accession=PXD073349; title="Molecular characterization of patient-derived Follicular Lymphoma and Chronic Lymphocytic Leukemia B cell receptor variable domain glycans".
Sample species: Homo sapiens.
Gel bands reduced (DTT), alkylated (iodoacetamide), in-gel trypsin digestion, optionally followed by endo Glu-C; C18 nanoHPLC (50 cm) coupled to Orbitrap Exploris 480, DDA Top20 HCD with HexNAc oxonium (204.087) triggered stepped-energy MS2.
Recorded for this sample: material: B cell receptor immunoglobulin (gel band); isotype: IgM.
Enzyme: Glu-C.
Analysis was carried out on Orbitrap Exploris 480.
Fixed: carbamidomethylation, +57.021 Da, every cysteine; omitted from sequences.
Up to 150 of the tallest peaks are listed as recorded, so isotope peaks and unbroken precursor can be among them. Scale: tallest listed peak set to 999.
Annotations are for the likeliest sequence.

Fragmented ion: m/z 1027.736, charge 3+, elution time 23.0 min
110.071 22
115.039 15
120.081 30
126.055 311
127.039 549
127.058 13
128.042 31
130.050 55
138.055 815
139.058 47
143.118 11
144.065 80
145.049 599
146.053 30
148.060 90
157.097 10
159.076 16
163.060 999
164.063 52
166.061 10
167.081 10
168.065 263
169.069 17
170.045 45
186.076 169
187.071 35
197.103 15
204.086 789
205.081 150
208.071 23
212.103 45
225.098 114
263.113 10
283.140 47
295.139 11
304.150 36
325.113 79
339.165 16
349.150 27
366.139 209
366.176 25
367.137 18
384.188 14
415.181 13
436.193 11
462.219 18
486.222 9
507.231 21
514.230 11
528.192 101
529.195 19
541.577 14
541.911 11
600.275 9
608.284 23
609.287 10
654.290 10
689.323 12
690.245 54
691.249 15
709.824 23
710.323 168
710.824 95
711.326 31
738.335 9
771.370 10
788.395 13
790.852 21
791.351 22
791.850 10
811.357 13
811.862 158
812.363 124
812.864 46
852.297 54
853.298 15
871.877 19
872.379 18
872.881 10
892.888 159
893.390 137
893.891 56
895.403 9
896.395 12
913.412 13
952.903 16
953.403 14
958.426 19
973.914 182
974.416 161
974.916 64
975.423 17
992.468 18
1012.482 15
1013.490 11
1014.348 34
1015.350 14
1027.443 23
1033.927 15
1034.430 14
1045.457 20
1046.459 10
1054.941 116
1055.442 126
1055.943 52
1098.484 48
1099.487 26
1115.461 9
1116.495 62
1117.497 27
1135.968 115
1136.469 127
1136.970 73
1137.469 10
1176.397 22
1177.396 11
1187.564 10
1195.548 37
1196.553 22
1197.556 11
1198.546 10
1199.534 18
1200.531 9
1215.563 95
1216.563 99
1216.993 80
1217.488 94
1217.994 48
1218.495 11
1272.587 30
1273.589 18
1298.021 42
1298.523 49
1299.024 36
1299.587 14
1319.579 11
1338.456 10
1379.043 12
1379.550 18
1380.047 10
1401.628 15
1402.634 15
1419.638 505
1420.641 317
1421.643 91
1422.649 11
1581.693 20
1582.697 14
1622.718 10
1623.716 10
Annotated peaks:
| m/z | ion |
|---|---|
| 138.055 | HexNAc fragment oxonium |
| 204.086 | HexNAc oxonium |
| 1419.638 | Y1 |
| 1420.641 | Y1+i |
| 168.065 | HexNAc-2H2O oxonium |
| 366.139 | HexHexNAc oxonium |
| 973.914 | Y4^2 |
| 186.076 | HexNAc-H2O oxonium |
| 974.416 | Y4^2+i |
| 892.888 | Y3^2 |
| 811.862 | Y2^2 |
| 205.081 | y2 |
| 893.390 | Y3^2+i |
| 1055.442 | Y5^2+i |
| 812.363 | Y2^2+i |
| 1054.941 | Y5^2 |
| 225.098 | b2 |
| 528.192 | Hex2HexNAc oxonium |
| 1216.563 | Y0 |
| 1421.643 | Y1+2i |
| 148.060 | y1 |
| 144.065 | HexNAc fragment oxonium |
| 974.916 | Y4^2+2i |
| 893.891 | Y3^2+2i |
| 130.050 | y1-H2O |
| 1055.943 | Y5^2+2i |
| 139.058 | HexNAc fragment oxonium+i |
| 283.140 | int. PNA |
| 812.864 | Y2^2+2i |
| 212.103 | int. PN |
| 304.150 | y3 |
| 187.071 | y2-H2O |
| 120.081 | Imm-F |
| 608.284 | b6 |
| 110.071 | Imm-H |
| 507.231 | b5 |
| 529.195 | Hex2HexNAc oxonium+i |
| 462.219 | y5 |
| 992.468 | y10 |
| 975.423 | Y4^2+3i |
| 169.069 | HexNAc-2H2O oxonium+i |
| 159.076 | int. SA |
| 1012.482 | b10 |
| 197.103 | a2 |
| 541.577 | Y2^3 |
| 384.188 | int. PNAT |
| 913.412 | b9 |
| 896.395 | b9-NH3 |
| 541.911 | Y2^3+i |
| 1422.649 | Y1+3i |
| 436.193 | b4 |
| 1013.490 | b10+i |
| 1622.718 | Y2 |
| 157.097 | int. VG |
| 1623.716 | Y2+i |
| 609.287 | b6+i |
Top candidate: SHPN(HexNAc2Hex9)ATFSAVGE (90%)
Modified residues: an N-glycan of composition HexNAc2Hex9 on N4; Elemental formula: C122H193N17O74; Theoretical neutral mass: 3080.1862 Da; Matched intensity: 54%